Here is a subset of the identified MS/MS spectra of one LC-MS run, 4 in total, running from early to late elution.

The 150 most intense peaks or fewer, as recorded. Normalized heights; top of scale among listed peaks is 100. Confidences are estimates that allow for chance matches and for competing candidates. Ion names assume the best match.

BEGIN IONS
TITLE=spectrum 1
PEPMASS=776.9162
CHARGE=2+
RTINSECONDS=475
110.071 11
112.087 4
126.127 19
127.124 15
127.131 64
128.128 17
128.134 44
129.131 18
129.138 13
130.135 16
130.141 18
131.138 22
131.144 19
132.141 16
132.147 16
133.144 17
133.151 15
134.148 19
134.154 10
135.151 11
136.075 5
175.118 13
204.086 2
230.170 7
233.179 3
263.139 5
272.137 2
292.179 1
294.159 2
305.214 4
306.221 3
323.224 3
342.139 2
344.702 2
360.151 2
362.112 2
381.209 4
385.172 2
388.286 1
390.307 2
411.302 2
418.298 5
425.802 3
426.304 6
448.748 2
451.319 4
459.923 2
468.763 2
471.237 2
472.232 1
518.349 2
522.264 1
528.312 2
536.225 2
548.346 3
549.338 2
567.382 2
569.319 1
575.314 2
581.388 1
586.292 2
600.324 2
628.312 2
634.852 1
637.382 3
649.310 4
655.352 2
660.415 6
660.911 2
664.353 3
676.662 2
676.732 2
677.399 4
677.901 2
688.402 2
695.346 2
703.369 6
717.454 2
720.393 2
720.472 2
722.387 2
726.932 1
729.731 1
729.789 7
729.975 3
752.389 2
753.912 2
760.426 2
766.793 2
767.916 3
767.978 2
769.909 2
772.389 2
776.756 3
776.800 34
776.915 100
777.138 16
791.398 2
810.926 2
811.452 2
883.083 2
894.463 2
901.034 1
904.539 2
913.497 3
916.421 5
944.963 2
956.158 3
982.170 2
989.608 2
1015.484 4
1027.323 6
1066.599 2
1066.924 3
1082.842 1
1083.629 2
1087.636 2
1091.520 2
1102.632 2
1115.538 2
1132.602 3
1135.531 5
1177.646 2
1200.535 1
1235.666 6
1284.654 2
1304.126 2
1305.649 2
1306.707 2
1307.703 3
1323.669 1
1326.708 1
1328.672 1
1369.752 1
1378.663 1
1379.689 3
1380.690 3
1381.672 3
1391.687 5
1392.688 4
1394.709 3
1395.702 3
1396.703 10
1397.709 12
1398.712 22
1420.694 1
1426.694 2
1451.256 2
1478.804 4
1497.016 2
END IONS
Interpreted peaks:
mz,ion
175.118,y1+
536.225,y4+
649.310,y5+
1135.531,y9+
418.298,b1+
549.338,b2+
677.399,b3+
904.539,b5+
1177.646,b7+
272.137,y2-NH3+
390.307,a1+
767.916,precursor-H2O++
776.915,precursor++
112.087,immonium R-NH3
305.214,cleaved tag
126.127,reporter ion
127.124,reporter ion
127.131,reporter ion
128.128,reporter ion
128.134,reporter ion
129.131,reporter ion
129.138,reporter ion
130.135,reporter ion
130.141,reporter ion
131.138,reporter ion
131.144,reporter ion
132.141,reporter ion
132.147,reporter ion
133.144,reporter ion
133.151,reporter ion
134.148,reporter ion
134.154,reporter ion
135.151,reporter ion
Interpretation: (+304.21)-LMQLNLC(+57.02)SNR - 90%
Calculated monoisotopic mass: 1551.8186 Da
Protein's organism: Homo sapiens
Order not shown by the fragments: L4-N5, S8-N9

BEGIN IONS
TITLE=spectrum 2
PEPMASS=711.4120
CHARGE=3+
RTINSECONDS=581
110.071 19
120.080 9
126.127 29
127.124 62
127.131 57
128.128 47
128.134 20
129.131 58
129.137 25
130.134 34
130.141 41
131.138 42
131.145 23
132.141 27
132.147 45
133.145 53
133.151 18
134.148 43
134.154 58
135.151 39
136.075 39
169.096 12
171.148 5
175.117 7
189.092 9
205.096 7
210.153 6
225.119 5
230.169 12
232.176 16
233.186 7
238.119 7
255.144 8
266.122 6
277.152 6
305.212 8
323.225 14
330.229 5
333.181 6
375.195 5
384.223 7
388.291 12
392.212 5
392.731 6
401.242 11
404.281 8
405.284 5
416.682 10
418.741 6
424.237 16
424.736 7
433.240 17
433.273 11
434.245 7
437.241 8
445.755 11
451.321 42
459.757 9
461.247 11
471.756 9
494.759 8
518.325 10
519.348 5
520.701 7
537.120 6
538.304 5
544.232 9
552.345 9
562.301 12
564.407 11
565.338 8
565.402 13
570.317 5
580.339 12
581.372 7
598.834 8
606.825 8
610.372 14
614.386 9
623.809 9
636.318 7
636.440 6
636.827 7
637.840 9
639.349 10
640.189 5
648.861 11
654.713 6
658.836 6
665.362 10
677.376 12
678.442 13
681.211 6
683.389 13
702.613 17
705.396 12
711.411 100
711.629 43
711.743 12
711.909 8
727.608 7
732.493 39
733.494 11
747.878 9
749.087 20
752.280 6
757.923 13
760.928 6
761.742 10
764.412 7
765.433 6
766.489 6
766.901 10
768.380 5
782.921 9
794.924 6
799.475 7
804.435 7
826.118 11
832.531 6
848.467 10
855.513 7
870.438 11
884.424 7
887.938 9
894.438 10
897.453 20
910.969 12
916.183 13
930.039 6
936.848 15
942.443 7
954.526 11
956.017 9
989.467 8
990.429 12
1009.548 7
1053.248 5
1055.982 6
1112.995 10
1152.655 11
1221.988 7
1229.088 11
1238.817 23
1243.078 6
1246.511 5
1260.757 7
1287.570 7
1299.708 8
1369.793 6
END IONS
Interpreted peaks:
mz,ion
451.321,y1+
564.407,y2+
732.493,y4+
404.281,b1+
518.325,b2+
665.362,b3+
1299.708,b9+
848.467,b5-NH3+
711.411,precursor+++
136.075,immonium Y
305.212,cleaved tag
126.127,reporter ion
127.124,reporter ion
127.131,reporter ion
128.128,reporter ion
128.134,reporter ion
129.131,reporter ion
129.137,reporter ion
130.134,reporter ion
130.141,reporter ion
131.138,reporter ion
131.145,reporter ion
132.141,reporter ion
132.147,reporter ion
133.145,reporter ion
133.151,reporter ion
134.148,reporter ion
134.154,reporter ion
135.151,reporter ion
711.743,precursor+++ 13C
733.494,y4+ 13C
Interpretation: (+304.21)-VNM(+15.99)VTASYITPALK(+304.21) - 95%
Calculated monoisotopic mass: 2131.2208 Da
Protein's organism: Homo sapiens
Order not shown by the fragments: V4-I9, P11-A12

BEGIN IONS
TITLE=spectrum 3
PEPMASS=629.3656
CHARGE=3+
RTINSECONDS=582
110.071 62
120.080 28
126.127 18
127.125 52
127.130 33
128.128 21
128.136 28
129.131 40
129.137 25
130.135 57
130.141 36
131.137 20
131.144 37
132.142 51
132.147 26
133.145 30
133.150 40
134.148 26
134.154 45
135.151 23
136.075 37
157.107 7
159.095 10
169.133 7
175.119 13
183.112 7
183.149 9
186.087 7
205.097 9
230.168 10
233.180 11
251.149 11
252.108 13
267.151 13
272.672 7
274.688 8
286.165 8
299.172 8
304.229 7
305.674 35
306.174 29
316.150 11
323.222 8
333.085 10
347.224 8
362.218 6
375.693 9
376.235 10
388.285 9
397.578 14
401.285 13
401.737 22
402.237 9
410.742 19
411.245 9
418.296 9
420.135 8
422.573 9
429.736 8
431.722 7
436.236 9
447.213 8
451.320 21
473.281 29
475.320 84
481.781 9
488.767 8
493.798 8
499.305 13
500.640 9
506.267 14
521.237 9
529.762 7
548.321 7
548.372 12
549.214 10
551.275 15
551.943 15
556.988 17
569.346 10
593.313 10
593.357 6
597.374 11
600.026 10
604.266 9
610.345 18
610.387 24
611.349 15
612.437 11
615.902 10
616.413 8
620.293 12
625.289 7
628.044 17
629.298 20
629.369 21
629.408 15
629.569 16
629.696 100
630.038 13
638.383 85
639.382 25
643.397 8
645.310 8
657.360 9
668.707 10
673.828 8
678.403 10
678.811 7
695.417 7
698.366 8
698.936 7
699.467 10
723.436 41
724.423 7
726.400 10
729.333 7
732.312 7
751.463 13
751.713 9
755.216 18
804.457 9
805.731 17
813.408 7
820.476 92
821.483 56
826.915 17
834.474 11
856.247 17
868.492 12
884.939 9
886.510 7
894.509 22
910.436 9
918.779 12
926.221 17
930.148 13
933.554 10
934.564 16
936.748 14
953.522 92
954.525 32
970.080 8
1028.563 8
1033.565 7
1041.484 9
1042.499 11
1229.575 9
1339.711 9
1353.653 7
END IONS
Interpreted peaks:
mz,ion
175.119,y1+
473.281,y4+
610.345,y5+
305.674,y5++
362.218,y6++
820.476,y7+
410.742,y7++
933.554,y8+
475.320,b2+
638.383,b3+
751.463,b4+
953.522,b6+
157.107,y1-H2O+
593.313,y5-NH3+
610.387,a3+
186.087,internal NA
251.149,internal IH
252.108,internal HN
299.172,internal NAL
316.150,internal LSD
110.071,immonium H
136.075,immonium Y
126.127,reporter ion
127.125,reporter ion
127.130,reporter ion
128.128,reporter ion
128.136,reporter ion
129.131,reporter ion
129.137,reporter ion
130.135,reporter ion
130.141,reporter ion
131.137,reporter ion
131.144,reporter ion
132.142,reporter ion
132.147,reporter ion
133.145,reporter ion
133.150,reporter ion
134.148,reporter ion
134.154,reporter ion
135.151,reporter ion
306.174,y5++ 13C
411.245,y7++ 13C
639.382,b3+ 13C
821.483,y7+ 13C
954.525,b6+ 13C
Interpretation: (+304.21)-GLYLSDIPIHNALR - 99%
Calculated monoisotopic mass: 1885.0746 Da
Protein's organism: Homo sapiens
Order not shown by the fragments: G1-L2, S5-D6, N11-L13

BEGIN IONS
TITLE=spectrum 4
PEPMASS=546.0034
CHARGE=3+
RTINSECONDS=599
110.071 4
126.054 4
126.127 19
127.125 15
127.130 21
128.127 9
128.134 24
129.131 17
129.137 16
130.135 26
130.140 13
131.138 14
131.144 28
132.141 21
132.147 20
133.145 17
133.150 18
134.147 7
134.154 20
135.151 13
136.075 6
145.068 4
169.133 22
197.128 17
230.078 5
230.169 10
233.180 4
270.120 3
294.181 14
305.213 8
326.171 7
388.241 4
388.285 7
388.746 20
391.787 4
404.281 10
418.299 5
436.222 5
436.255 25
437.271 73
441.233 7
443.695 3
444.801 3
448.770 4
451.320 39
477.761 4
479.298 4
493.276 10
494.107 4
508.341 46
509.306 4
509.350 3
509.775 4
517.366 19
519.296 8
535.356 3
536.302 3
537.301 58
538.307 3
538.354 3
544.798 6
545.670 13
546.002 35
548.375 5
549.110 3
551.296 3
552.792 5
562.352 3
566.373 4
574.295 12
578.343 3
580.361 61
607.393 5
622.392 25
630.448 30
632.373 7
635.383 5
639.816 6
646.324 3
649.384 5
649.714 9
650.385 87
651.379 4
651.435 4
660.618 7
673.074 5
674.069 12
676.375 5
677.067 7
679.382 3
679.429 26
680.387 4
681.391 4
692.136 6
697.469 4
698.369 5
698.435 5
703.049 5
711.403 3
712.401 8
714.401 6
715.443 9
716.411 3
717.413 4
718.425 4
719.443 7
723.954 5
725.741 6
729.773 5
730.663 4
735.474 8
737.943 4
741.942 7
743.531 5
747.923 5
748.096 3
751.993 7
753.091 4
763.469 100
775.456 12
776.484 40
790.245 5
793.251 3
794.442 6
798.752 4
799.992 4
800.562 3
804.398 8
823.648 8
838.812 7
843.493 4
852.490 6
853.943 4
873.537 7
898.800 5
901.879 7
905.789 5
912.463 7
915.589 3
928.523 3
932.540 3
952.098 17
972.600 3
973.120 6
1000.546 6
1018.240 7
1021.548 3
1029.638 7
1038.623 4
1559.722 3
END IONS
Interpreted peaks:
mz,ion
451.320,y1+
580.361,y2+
679.429,y3+
776.484,y4+
388.746,y4++
873.537,y5+
437.271,y5++
436.255,b1+
537.301,b2+
650.385,b3+
763.469,b4+
562.352,y2-H2O+
519.296,b2-H2O+
632.373,b3-H2O+
1038.623,b7-H2O+
509.306,a2+
622.392,a3+
735.474,a4+
546.002,precursor+++
169.133,internal PV-CO
197.128,internal PV
294.181,internal PPV
326.171,internal PVE
305.213,cleaved tag
126.127,reporter ion
127.125,reporter ion
127.130,reporter ion
128.127,reporter ion
128.134,reporter ion
129.131,reporter ion
129.137,reporter ion
130.135,reporter ion
130.140,reporter ion
131.138,reporter ion
131.144,reporter ion
132.141,reporter ion
132.147,reporter ion
133.145,reporter ion
133.150,reporter ion
134.147,reporter ion
134.154,reporter ion
135.151,reporter ion
538.307,b2+ 13C
Interpretation: (+304.21)-MTILPPVEK(+304.21) - 99%
Calculated monoisotopic mass: 1634.9926 Da
Protein's organism: Homo sapiens
Order not shown by the fragments: none

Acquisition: This one is from Homo sapiens. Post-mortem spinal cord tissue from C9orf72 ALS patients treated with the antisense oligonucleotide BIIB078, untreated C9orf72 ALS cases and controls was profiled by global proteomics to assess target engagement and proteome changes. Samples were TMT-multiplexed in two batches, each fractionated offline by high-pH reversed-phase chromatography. Recorded for this sample: run type: fraction series; material: spinal cord tissue; extract: high-pH reversed-phase peptide fraction; fraction: 23. Protein digestion was performed with trypsin. Measured on Orbitrap Astral (HCD).